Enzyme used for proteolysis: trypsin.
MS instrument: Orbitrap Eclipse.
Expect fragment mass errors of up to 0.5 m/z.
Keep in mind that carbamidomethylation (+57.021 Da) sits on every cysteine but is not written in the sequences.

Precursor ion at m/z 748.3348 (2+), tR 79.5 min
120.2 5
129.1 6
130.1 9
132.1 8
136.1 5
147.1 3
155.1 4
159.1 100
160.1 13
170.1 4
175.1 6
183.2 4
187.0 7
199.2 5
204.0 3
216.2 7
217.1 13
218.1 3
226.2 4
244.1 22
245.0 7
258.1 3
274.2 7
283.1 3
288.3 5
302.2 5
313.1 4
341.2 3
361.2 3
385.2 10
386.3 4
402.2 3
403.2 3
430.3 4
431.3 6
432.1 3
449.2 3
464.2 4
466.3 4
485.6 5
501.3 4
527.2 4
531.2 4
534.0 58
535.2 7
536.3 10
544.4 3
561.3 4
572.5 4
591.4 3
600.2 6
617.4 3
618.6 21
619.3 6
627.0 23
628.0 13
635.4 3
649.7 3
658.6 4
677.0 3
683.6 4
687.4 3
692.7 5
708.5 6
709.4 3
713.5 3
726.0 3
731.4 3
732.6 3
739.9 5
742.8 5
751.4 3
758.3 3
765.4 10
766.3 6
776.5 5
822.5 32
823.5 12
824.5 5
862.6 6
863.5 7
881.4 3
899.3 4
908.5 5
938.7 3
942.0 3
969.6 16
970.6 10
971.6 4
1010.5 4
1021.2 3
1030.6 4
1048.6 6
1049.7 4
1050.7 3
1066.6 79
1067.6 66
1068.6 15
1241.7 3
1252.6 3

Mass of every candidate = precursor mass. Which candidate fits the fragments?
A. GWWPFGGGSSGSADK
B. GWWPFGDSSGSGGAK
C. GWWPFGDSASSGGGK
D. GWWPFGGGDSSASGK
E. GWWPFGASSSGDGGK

D
For the b and y ions, the match counts are 14 for A, 14 for B, 14 for C, 17 for D and 14 for E.

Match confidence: 99%
Annotated peaks: 120.2 = imm(F), 130.1 = y1-17, 147.1 = y1, 159.1 = imm(W), 216.2 = a2, 226.2 = b2-18, 244.1 = b2, 274.2 = y3-17, 402.2 = a3, 430.3 = b3, 431.3 = y5-18, 449.2 = y5, 534.0 = y12(2+), 536.3 = y6, 627.0 = y13(2+), 713.5 = b6-18, 731.4 = b6, 765.4 = y9, 766.3 = y9 iso1, 822.5 = y10, 823.5 = y10 iso1, 969.6 = y11, 970.6 = y11 iso1, 1048.6 = y12-18, 1049.7 = y12-18 iso1, 1066.6 = y12, 1067.6 = y12 iso1, 1252.6 = y13